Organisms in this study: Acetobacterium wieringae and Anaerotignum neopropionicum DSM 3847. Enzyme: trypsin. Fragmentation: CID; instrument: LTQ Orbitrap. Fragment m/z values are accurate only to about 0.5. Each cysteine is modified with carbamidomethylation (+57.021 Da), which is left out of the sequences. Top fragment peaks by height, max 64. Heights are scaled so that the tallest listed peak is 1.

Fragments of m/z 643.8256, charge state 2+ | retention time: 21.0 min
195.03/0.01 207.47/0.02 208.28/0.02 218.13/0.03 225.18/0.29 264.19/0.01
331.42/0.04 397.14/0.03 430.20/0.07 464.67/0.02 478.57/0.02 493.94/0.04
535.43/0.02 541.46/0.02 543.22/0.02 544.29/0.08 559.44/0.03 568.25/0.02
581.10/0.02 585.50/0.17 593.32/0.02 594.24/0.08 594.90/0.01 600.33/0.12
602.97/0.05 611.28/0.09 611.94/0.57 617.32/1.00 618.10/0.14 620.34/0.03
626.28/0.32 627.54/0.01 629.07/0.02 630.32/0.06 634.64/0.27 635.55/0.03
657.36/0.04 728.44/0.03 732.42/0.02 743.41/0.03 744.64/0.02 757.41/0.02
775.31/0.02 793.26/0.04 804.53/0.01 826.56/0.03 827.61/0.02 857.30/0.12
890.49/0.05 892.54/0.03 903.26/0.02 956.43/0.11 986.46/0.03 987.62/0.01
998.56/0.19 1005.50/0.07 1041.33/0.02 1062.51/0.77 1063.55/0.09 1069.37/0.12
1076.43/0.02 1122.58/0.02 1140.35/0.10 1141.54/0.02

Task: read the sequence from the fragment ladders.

Precursor: m/z 643.8256; charge: 2+; neutral mass: 1285.637 Da.

The y-ion series, read from the C-terminus, with a start of 19.018 (water plus a proton):
y2 218.13: +199.11 = a mass that would fit A + K/Q
y3 331.42: +113.29 = L/I
y4 430.20: +98.78 = V
y5 559.44: +129.24 = E
y6 630.32: +70.88 = A
y7 743.41: +113.09 = L/I
y8 890.49: +147.08 = maybe F, or M(+15.99)
y9 1005.50: +115.01 = D
y10 1062.51: +57.01 = G
Gap from the last y ion to MH+: 224.13 = a mass that would fit H + S

From a start of one proton (1.007), the b ions read from the N-terminal end:
b2 225.18: +224.17 = a mass that would fit H + S
b4 397.14: +171.96 = a mass that would fit A + T, or D + G
b5 544.29: +147.15 = maybe F, or M(+15.99)
b6 657.36: +113.07 = L/I
b7 728.44: +71.08 = A
b8 857.30: +128.86 = E
b9 956.43: +99.13 = V
b10 1069.37: +112.94 = L/I
b11 1140.35: +70.98 = A
From the final b ion to the whole peptide (MH+ minus water): 128.28 = K/Q

Reading, N- to C-terminus: <224.17>GD<147.15>LAEVLA(K/Q) (unresolved stretches are given as masses). Any L could be I.

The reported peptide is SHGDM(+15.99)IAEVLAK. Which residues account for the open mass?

SH weighs 224.091, for the gap of 224.17.
M(+15.99) weighs 147.035, for the gap of 147.15.
Total: 1285.634 Da calculated, 1285.637 Da from the precursor.

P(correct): 99%
Interpreted peaks: 218.13 (y2+), 225.18 (b2+), 331.42 (y3+), 397.14 (b4+), 430.20 (y4+), 544.29 (b5+), 559.44 (y5+), 600.33 (y11++), 630.32 (y6+), 634.64 (precursor-H2O++), 657.36 (b6+), 728.44 (b7+), 743.41 (y7+), 857.30 (b8+), 890.49 (y8+), 956.43 (b9+), 1005.50 (y9+), 1062.51 (y10+), 1063.55 (y10+ M+1), 1069.37 (b10+), 1140.35 (b11+), 1141.54 (b11+ M+1)